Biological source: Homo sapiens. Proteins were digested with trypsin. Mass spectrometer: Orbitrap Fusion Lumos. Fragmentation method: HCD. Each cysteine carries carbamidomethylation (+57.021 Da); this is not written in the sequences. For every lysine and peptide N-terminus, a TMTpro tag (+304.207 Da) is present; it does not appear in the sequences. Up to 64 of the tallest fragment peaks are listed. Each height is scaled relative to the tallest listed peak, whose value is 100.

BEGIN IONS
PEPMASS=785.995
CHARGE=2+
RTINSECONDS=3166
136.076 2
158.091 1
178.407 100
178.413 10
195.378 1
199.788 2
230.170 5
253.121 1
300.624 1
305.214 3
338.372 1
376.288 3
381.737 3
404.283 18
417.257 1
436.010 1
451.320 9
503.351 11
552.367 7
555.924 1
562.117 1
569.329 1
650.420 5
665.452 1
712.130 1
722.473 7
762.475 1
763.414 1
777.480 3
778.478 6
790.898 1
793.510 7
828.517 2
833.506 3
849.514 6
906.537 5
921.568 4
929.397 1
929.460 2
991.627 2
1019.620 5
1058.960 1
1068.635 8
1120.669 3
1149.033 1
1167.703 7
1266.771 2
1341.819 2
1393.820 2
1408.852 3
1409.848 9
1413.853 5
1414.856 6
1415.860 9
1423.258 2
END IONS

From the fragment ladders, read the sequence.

Taking the precursor at m/z 785.995 with its charge of 2+, we get a neutral mass of 1569.975 Da.

Start at 19.018 (water plus a proton) and follow the y series from the C-terminus:
y1 451.320: +432.302 = K(+304.21)
y2 552.367: +101.047 = T
y3 665.452: +113.085 = L/I
y4 722.473: +57.021 = G
y5 793.510: +71.037 = A
y6 921.568: +128.058 = Q
y7 1068.635: +147.067 = F
y8 1167.703: +99.068 = V
Between the last y ion and the whole peptide (MH+): 403.28 = V with the terminal +304.21

Take a proton (1.007) as the start and read the b series from the N-terminus:
b1 404.283: +403.276 = V with the terminal +304.21
b2 503.351: +99.068 = V
b3 650.420: +147.069 = F
b4 778.478: +128.058 = Q
b5 849.514: +71.036 = A
b6 906.537: +57.023 = G
b7 1019.620: +113.083 = L/I
b8 1120.669: +101.049 = T
Between the last b ion and the whole peptide (MH+ - H2O): 432.30 = K(+304.21)

Peptide: VVFQAGLTK | calculated mass: 1569.974 Da. These steps cannot tell L from I.

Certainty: 99%
Peaks accounted for: 305.214 [tag ion], 376.288 [a1], 404.283 [b1], 451.320 [y1], 503.351 [b2], 552.367 [y2], 650.420 [b3], 665.452 [y3], 722.473 [y4], 777.480 [parent-NH3^2], 778.478 [b4], 793.510 [y5], 849.514 [b5], 906.537 [b6], 921.568 [y6], 991.627 [a7], 1019.620 [b7], 1068.635 [y7], 1120.669 [b8], 1167.703 [y8]